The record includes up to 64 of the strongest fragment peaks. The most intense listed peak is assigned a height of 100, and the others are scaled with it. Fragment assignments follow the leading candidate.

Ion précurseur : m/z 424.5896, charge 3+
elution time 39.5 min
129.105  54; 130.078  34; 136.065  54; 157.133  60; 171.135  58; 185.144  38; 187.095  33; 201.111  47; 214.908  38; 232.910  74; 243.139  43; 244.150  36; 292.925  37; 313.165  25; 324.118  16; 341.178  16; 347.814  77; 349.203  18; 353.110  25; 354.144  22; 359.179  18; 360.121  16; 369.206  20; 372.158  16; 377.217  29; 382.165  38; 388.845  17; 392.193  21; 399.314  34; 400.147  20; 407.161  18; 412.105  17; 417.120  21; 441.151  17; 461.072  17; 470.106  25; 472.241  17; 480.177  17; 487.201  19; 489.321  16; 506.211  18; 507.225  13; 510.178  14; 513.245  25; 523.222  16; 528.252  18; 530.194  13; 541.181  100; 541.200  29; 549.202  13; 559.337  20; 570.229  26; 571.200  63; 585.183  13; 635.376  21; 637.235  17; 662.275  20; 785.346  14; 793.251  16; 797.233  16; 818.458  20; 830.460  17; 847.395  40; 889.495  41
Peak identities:
y7: 818.458
y8: 889.495
a2: 157.133
Top hit: ALVVAAIKETEK
Confidence: 60%
Close rivals: another sequence or form (prob. 40%)

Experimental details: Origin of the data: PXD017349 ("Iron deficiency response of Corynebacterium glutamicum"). The sample was sourced from Corynebacterium glutamicum ATCC 13032. Cells disrupted by bead beating; soluble proteins digested in solution with trypsin; ultrafiltered through a 10 kDa filter; nanoLC-MS/MS shotgun (DDA) and SWATH-MS on a TripleTOF 6600. Proteins were digested with trypsin. The measurements were made on TripleTOF 6600.